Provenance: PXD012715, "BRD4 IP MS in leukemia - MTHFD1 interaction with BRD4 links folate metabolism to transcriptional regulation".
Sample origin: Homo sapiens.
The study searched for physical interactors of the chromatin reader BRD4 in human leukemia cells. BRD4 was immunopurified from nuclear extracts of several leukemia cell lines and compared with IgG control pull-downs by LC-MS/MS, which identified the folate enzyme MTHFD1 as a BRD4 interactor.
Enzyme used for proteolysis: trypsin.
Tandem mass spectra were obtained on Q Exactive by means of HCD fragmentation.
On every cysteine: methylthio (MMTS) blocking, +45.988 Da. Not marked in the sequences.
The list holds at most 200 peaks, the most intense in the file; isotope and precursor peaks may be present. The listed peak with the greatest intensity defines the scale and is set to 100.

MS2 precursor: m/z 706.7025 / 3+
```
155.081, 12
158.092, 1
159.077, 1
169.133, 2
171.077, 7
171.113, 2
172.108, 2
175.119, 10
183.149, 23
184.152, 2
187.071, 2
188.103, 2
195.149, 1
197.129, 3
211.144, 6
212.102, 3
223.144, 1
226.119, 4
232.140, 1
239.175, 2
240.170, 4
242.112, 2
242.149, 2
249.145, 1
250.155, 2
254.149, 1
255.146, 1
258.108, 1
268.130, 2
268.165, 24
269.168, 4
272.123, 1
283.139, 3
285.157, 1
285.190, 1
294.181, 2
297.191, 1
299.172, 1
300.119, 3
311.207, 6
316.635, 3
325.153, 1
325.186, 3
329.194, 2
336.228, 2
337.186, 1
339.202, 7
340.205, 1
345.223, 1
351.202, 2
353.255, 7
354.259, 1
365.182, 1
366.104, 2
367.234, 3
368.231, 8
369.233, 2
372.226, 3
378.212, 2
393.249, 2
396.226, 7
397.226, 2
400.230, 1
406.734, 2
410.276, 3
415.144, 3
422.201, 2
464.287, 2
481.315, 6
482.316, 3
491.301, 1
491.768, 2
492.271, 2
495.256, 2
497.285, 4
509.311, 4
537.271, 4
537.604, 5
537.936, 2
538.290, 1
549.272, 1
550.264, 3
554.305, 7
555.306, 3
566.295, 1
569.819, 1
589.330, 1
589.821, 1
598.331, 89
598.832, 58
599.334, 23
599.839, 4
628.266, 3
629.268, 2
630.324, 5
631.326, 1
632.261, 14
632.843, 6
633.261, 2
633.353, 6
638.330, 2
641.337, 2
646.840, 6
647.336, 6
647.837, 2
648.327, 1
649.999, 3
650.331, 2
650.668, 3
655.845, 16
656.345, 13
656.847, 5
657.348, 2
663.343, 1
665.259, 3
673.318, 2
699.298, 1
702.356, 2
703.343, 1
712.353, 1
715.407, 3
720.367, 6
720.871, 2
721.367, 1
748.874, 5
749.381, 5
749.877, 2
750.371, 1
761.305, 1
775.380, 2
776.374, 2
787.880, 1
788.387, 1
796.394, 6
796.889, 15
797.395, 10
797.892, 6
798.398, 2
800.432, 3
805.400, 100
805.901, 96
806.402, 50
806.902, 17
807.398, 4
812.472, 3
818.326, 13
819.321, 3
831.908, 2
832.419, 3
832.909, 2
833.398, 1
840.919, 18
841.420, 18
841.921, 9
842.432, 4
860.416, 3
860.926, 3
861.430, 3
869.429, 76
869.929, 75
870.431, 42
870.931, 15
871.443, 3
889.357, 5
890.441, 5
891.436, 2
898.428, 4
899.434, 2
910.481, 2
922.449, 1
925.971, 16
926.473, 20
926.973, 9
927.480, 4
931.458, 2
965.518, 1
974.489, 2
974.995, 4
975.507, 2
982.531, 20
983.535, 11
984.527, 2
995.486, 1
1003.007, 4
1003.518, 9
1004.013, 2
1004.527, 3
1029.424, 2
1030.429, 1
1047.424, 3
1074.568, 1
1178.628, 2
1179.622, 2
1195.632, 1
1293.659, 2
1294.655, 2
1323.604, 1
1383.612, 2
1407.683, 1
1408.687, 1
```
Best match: LGPLGAP[+15.9949]GEDGRP[+15.9949]GPP[+15.9949]GSIGIR (moderate, 75%) or another sequence or form (very weak, 25%)
Peak labels:
int. GP	155.081
y1-17	158.092
int. GE-28	159.077
int. P[+15.9949]G	171.077
b2	171.113
y1	175.119
int. PL-28	183.149
int. PL-28 13C	184.152
int. GE	187.071
int. PL	211.144
a3	240.170
int. GAP[+15.9949]	242.112
int. LGA	242.149
b3-18	250.155
int. P[+15.9949]GS	258.108
int. P[+15.9949]GP	268.130
b3	268.165
b3 13C	269.168
int. P[+15.9949]GE	300.119
int. GPP[+15.9949]G	325.153
int. GPLG	325.186
int. PLGA	339.202
int. PLGA 13C	340.205
y3	345.223
y8(2+)	406.734
int. P[+15.9949]GED	415.144
a6	481.315
a6 13C	482.316
b6-18	491.301
y10(2+)	491.768
y10(2+) 13C	492.271
b6	509.311
y11(2+)	569.819
y12-18(2+)	589.330
y12-17(2+)	589.821
y12(2+)	598.331
y12(2+) 13C	598.832
y12(2+) 13C2	599.334
y12(2+) 13C3	599.839
int. P[+15.9949]GEDGR	628.266
int. P[+15.9949]GEDGR 13C	629.268
y13-18(2+)	646.840
y13-17(2+)	647.336
y13-17(2+) 13C	647.837
y20(3+)	649.999
y20(3+) 13C	650.331
y20(3+) 13C2	650.668
y13(2+)	655.845
y13(2+) 13C	656.345
y13(2+) 13C2	656.847
y13(2+) 13C3	657.348
b15(2+)	702.356
y7	715.407
y14(2+)	720.367
y14(2+) 13C	720.871
y14(2+) 13C2	721.367
y15(2+)	748.874
y15(2+) 13C	749.381
y15(2+) 13C2	749.877
y16-18(2+)	796.394
y16-17(2+)	796.889
y16-17(2+) 13C	797.395
y16-17(2+) 13C2	797.892
y16-17(2+) 13C3	798.398
y16(2+)	805.400
y16(2+) 13C	805.901
y16(2+) 13C2	806.402
y16(2+) 13C3	806.902
y17-18(2+)	831.908
y17(2+)	840.919
y17(2+) 13C	841.420
y17(2+) 13C2	841.921
y18-18(2+)	860.416
y18(2+)	869.429
y18(2+) 13C	869.929
y18(2+) 13C2	870.431
y18(2+) 13C3	870.931
y19(2+)	925.971
y19(2+) 13C	926.473
y19(2+) 13C2	926.973
y19(2+) 13C3	927.480
y20(2+)	974.489
y20(2+) 13C	974.995
y10	982.531
y10 13C	983.535
y21(2+)	1003.007
y12-17	1178.628
y12-17 13C	1179.622
y13-17	1293.659
y13-17 13C	1294.655